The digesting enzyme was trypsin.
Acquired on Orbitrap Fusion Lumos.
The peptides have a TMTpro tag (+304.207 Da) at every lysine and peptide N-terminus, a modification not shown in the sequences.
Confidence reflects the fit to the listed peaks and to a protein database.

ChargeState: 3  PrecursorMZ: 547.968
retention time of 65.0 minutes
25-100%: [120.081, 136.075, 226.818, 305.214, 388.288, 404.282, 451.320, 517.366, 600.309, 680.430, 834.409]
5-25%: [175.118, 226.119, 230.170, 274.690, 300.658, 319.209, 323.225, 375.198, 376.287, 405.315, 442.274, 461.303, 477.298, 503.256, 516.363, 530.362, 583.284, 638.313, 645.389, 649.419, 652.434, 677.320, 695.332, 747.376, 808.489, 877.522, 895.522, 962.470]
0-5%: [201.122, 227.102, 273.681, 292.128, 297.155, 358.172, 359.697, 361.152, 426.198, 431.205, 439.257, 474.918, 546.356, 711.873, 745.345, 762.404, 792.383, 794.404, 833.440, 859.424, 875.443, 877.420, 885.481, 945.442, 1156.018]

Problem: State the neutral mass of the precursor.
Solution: Neutral mass: 1640.882 Da; formula: (m/z − 1.00728) × 3.

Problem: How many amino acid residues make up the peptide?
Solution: Residue count: 11.

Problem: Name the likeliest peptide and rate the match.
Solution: VLYQSFPQAER (prob. 99%)

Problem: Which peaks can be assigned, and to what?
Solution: 120.081 F immonium | 136.075 Y immonium | 175.118 y1 | 226.119 int. PQ | 292.128 int. YQ | 297.155 int. PQA | 300.658 y5²⁺ | 305.214 tag ion | 358.172 y3-NH3 | 375.198 y3 | 376.287 a1 | 404.282 b1 | 426.198 int. PQAE | 503.256 y4 | 517.366 b2 | 583.284 y5-NH3 | 600.309 y5 | 652.434 a3 | 680.430 b3 | 747.376 y6 | 808.489 b4 | 834.409 y7 | 895.522 b5 | 945.442 y8-NH3 | 962.470 y8

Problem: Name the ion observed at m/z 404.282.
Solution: Identity of m/z 404.282: b1 - the first residue (V), charge 1+.

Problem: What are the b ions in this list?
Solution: b1, b2, b3, b4 and b5.